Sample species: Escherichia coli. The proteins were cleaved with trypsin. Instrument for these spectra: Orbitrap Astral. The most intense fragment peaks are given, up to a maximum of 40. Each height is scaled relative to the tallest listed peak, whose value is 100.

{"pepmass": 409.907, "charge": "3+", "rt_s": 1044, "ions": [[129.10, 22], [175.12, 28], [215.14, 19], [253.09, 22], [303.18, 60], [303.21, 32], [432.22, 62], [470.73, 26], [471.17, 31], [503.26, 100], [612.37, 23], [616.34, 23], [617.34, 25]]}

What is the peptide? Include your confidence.
VKAALELAEQR - 99%

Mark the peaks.
mz,ion
503.26,y4
432.22,y3
303.18,y2
175.12,y1
612.37,b6
616.34,y5